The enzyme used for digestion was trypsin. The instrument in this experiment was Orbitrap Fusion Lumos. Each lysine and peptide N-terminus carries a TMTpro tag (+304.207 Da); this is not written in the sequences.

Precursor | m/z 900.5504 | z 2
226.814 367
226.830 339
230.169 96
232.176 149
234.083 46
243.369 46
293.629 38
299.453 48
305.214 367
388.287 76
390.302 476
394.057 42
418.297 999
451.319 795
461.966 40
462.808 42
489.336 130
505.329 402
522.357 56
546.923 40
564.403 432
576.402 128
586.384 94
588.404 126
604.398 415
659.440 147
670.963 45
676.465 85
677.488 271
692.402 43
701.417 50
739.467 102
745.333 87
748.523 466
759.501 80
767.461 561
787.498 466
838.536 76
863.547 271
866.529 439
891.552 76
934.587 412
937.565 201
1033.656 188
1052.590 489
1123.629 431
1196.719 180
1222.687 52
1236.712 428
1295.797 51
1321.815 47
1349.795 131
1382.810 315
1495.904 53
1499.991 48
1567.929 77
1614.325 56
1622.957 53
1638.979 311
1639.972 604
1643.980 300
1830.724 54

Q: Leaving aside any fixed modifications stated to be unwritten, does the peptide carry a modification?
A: No, none to report.

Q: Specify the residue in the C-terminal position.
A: Lysine, written K.

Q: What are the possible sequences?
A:
  ISVYVADALLK | 0.90

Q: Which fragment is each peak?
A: whole tag = 305.214, a1 = 390.302, b1 = 418.297, y1 = 451.319, b2 = 505.329, y2 = 564.403, a3 = 576.402, b3-H2O = 586.384, b3 = 604.398, y3 = 677.488, a4 = 739.467, y4 = 748.523, b4 = 767.461, a5 = 838.536, y5 = 863.547, b5 = 866.529, precursor-H2O++ = 891.552, y6 = 934.587, b6 = 937.565, y7 = 1033.656, b7 = 1052.590, b8 = 1123.629, y8 = 1196.719, b9 = 1236.712, y9 = 1295.797, b10 = 1349.795, y10 = 1382.810

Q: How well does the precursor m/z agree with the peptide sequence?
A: m/z (calc) = 900.5600; error = -10.6 ppm.

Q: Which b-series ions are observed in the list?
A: b1, b2, b3, b4, b5, b6, b7, b8, b9 and b10.

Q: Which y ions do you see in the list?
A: y1, y2, y3, y4, y5, y6, y7, y8, y9 and y10.

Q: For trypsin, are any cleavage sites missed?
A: None.